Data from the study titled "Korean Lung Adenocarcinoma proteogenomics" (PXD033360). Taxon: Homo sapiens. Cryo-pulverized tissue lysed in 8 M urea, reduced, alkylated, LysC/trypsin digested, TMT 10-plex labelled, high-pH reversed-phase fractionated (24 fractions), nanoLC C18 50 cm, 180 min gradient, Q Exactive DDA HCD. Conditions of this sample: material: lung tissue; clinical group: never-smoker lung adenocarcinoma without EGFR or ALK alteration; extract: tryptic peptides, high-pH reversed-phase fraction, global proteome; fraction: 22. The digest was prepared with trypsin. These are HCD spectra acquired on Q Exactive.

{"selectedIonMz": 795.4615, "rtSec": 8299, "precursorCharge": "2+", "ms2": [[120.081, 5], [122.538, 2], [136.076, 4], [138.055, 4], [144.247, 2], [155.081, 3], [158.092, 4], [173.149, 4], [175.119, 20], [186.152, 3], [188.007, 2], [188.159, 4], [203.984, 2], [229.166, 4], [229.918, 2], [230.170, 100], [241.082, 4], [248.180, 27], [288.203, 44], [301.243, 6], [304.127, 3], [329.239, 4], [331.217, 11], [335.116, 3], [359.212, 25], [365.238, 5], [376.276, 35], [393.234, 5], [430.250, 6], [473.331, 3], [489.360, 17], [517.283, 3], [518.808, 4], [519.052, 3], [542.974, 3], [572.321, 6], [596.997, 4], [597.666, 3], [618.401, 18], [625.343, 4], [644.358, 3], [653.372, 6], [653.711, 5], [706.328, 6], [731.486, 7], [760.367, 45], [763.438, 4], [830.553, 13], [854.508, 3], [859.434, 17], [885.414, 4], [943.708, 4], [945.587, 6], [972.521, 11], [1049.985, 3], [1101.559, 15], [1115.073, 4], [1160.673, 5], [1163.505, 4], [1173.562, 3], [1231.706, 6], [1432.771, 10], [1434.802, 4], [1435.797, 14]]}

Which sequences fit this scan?
[TMT6plex]-EASQDVIELK[TMT6plex], 99%

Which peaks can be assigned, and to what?
intact tag (230.170); a1 (331.217); b1 (359.212); y1 (376.276); b2 (430.250); y2 (489.360); b3 (517.283); y8-NH3++ (572.321); y3 (618.401); y4 (731.486); b5 (760.367); y5 (830.553); b6 (859.434); y6 (945.587); b7 (972.521); b8 (1101.559); y8 (1160.673); y9 (1231.706)